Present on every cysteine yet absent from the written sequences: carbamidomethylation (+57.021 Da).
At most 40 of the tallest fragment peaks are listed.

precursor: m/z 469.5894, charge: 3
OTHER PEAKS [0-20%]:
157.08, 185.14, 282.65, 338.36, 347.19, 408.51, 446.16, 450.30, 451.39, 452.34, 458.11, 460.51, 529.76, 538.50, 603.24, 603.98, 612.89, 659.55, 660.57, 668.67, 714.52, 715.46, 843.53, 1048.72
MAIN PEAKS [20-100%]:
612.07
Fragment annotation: 185.14 [b2], 282.65 [y4^2], 338.36 [y5-H2O^2], 347.19 [y5^2], 408.51 [y9^3], 446.16 [y10^3], 450.30 [y3], 460.51 [y7^2], 538.50 [y8^2], 603.24 [y9-H2O^2 or y9-NH3^2], 612.07 [y9^2], 659.55 [y10-H2O^2], 668.67 [y10^2], 714.52 [b6], 715.46 [b6 M+1], 843.53 [b7]
Peptide: ALFRPEENFKR
Confidence: 0.99
Not ruled out: none
Elemental formula: C64H99N19O17 | Calculated mass: 1405.7466 Da | Error: -0.2 ppm | Cleavages seen: 7 of 10 | Protein match: Probable branched-chain-amino-acid aminotransferase (ilvE, P63512) | Taxon: Staphylococcus aureus

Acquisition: Species sampled: Staphylococcus aureus subsp. aureus str. Newman. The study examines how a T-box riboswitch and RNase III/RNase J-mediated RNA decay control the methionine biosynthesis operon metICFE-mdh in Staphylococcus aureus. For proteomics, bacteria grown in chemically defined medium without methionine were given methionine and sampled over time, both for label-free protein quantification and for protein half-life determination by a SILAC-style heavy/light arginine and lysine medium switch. Sample details: strain: Newman; material: cells; medium: chemically defined medium without methionine; treatment: methionine addition after methionine deprivation; dose: 10 mM methionine. enzyme=trypsin. Fragment tolerance: 0.5 m/z.